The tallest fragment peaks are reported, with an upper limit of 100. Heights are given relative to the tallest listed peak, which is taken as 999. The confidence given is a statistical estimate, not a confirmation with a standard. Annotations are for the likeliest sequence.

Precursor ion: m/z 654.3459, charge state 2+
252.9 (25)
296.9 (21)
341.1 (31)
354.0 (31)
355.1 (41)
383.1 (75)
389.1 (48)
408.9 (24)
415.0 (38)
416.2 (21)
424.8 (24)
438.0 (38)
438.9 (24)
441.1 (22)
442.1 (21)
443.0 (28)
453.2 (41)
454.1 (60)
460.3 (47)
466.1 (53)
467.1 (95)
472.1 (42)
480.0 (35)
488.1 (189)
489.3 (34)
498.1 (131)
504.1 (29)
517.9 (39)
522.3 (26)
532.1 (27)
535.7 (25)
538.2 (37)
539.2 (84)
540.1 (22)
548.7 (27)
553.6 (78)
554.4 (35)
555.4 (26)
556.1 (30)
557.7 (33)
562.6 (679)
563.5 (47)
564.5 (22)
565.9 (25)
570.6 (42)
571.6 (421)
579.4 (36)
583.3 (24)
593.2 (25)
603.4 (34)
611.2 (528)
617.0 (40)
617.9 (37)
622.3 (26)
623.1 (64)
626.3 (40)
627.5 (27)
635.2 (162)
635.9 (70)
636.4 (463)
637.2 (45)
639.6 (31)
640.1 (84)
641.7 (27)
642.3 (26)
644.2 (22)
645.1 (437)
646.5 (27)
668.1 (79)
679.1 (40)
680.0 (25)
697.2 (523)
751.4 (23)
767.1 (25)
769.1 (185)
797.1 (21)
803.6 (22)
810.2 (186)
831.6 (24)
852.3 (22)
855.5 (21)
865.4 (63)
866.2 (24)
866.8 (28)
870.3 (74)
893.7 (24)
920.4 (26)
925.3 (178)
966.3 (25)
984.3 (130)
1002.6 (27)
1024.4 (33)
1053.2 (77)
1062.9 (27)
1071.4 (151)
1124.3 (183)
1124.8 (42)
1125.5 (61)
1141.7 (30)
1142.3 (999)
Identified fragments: y4+ 438.0, y5+ +T 539.2, y6+ +T 640.1, y7+ +G 697.2, y8+ +L 810.2, y9+ +D 925.3, y10+ +V 1024.4, b4+ 383.1, b5+ +D 498.1, b6+ +L 611.2, b7+ +G 668.1, b8+ +T 769.1, b9+ +T 870.3, b10+ +N 984.3, b11+ +S 1071.4, b12+ +A 1142.3, y6-NH3+ 623.1, y7-H2O+ 679.1, b6-H2O+ 593.2, b9-H2O+ 852.3, b10-H2O+ 966.3, b12-H2O+ 1124.3, a4+ 355.1, prec-H2O++ 645.1, y5+ isotope 540.1
Best hit: ILGVDLGTTNSAF (high, 99%)
Formula: C58H94N14O20 | Explained intensity: 50% | Bond coverage: 10 of 12 | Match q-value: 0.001 | Protein match: Chaperone protein DnaK (dnaK, Q9HRY2) | Protein positions: 6-18 | Species: Halobacterium salinarum | Measured neutral mass: 1306.677 Da | Specificity: one end was not made by the enzyme | Residues whose order the peaks leave open: I1-G3

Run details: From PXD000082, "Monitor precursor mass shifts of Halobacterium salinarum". Species in the dataset: Halobacterium salinarum and Homo sapiens. Experimental condition: strain: NRC-1; material: gas vesicle-depleted cell lysate; medium: complex Halobacterium medium with trace metals (CM+). Proteins were subjected to digestion with trypsin. Fragment spectra were generated by CID and measured on LTQ Orbitrap. Fragment masses are of low resolution, good to about 0.5 m/z.